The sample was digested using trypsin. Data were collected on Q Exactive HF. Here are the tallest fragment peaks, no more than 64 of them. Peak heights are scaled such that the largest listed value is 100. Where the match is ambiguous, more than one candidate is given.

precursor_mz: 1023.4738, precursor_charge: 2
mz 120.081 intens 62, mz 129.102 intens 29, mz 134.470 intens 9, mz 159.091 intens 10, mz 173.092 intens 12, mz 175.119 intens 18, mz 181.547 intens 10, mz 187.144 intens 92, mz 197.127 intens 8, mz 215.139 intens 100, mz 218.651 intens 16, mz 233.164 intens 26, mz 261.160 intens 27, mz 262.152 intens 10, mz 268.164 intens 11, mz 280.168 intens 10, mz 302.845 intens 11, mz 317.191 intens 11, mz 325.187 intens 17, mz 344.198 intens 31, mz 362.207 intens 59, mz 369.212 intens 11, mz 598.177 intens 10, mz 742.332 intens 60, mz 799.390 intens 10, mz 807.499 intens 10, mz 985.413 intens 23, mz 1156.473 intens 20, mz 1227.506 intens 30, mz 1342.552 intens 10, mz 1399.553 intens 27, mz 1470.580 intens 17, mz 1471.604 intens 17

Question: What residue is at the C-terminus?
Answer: Arginine, written R.

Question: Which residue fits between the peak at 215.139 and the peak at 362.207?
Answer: Here the gap is 147.068, a match for phenylalanine (F) with its residue mass of 147.068.

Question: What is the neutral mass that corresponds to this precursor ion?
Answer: The expression (m/z − 1.00728) × 2 evaluates to 2044.933 Da.

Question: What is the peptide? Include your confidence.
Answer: TIFLTAGDAGNGADYWMSR
Conf.: 99%

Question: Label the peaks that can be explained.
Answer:
  120.081 Imm-F
  159.091 Imm-W
  173.092 TA internal
  175.119 y(1)
  187.144 a(2)
  197.127 b(2)-H2O
  215.139 b(2)
  233.164 IF-CO internal
  261.160 IF internal
  262.152 y(2)
  344.198 b(3)-H2O
  362.207 b(3)
  742.332 y(5)
  985.413 y(8)
  1156.473 y(10)
  1227.506 y(11)
  1342.552 y(12)
  1399.553 y(13)
  1470.580 y(14)

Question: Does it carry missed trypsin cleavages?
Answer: No missed cleavages.

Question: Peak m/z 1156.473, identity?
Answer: The identity of the m/z 1156.473 peak is y(10): the last 10 residues (GNGADYWMSR), charge 1+.

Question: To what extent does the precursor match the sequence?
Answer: Theory gives m/z 1023.4729; the error is then +0.9 ppm.

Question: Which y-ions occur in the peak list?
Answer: y1, y2, y5, y8, y10, y11, y12, y13 and y14.